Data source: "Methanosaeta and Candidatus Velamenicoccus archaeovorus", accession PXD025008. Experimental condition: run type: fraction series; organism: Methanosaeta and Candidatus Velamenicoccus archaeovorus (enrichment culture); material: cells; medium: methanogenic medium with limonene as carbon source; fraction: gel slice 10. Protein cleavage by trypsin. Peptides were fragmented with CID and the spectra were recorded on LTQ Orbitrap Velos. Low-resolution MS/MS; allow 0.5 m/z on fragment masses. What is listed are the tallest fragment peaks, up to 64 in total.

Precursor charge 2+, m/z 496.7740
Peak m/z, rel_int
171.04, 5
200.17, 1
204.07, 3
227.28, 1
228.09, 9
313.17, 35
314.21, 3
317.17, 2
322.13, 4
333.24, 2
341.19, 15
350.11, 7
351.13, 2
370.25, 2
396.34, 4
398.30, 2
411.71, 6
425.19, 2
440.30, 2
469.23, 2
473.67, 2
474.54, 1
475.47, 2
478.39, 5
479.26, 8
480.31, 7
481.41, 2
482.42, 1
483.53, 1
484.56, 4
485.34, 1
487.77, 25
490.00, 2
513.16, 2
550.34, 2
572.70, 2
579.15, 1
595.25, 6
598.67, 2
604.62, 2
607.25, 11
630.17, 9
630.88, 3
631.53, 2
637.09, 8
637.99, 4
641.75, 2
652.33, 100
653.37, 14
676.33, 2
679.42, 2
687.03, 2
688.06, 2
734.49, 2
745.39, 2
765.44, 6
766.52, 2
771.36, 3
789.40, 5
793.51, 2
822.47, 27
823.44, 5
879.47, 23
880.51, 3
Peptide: LGGIGDYLGK
Probability: 99%
Bonds covered: 8 of 9
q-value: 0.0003
What each peak is:
mz,ion
171.04,b2
204.07,y2
228.09,b3
313.17,a4
341.19,b4
370.25,a5
398.30,b5
411.71,y8++
440.30,y9++
480.31,y4
481.41,y4 isotope
487.77,precursor-H2O++
595.25,y5
652.33,y6
653.37,y6 isotope
676.33,b7
765.44,y7
766.52,y7 isotope
771.36,b8-H2O
789.40,b8
822.47,y8
823.44,y8 isotope
879.47,y9
880.51,y9 isotope